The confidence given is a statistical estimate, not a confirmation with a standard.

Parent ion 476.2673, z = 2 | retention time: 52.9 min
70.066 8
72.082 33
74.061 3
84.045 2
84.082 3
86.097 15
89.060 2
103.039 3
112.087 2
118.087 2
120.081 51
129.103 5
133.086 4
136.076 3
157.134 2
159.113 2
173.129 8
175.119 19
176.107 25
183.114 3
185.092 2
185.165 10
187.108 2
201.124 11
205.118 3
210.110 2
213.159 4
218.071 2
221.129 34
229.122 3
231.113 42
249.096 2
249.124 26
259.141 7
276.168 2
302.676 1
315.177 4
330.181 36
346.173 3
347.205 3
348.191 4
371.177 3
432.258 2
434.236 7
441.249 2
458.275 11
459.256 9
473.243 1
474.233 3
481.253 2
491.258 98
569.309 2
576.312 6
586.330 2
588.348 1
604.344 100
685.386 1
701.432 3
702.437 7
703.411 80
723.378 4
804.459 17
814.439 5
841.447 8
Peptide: FTVLGSTAR (confident)
PTMs: none | Formula: C42H70N12O13 | Matched intensity: 79% | Cleavages seen: 7 of 8 | Protein's organism: Homo sapiens | Residues whose order the peaks leave open: T7-A8
Assignments: 604.34 y6 | 491.26 y5 | 703.41 y7 | 120.08 F immonium | 231.11 b2-H2O | 330.18 b3-H2O | 221.13 a2 | 72.08 V immonium | 249.12 b2 | 175.12 y1 | 804.46 y8 | 86.10 L/I immonium | 201.12 TV internal | 185.17 VL-CO internal | 173.13 TV-CO internal | 434.24 y4 | 348.19 b3 | 213.16 VL internal | 74.06 T immonium | 474.23 y5-NH3 | 183.11 TV-H2O internal | 347.21 y3 | 112.09 R-NH3 immonium | 586.33 y6-H2O | 473.24 y5-H2O | 302.68 y6^2+

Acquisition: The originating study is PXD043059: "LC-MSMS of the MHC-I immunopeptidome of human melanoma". The material is from Homo sapiens. The sample: extract: MHC class I immunoprecipitated peptides. Peptides analyzed as is, no protease digest. The mass spectrometer used for acquisition was orbitrap.